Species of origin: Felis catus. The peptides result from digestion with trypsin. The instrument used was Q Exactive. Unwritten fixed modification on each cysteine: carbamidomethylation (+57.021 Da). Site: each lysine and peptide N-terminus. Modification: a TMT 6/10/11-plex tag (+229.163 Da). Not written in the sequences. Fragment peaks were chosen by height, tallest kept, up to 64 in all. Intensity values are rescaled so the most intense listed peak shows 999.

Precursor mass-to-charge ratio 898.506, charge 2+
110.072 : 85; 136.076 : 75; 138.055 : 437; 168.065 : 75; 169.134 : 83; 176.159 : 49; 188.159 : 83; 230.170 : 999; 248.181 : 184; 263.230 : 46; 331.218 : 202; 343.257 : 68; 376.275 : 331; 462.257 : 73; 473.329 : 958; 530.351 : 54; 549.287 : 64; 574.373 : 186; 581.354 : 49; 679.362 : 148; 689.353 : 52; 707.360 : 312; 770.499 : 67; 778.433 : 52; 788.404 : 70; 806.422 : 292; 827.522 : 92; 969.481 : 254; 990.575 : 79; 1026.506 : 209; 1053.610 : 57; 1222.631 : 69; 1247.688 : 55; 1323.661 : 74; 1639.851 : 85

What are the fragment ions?
y1 (376.275); y2 (473.329); y3 (574.373); y5 (770.499); y6 (827.522); y7 (990.575); b1 (331.218); b2 (462.257); b3 (549.287); b5 (707.360); b6 (806.422); b7 (969.481); b8 (1026.506); b10 (1222.631); b11 (1323.661); b5-H2O (689.353); b6-H2O (788.404); a5 (679.362); a6 (778.433); imm. Y (136.076); cleaved tag (230.170)

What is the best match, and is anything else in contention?
TMSGTVYGPVTPK
How sure: 99%
Alternatives: none in contention

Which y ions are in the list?
y1, y2, y3, y5, y6 and y7.

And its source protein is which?
SRCR domain-containing protein (PRSS12, A0ABI7X0T3), residues 230 to 242.

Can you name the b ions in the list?
b1, b2, b3, b5, b6, b7, b8, b10 and b11.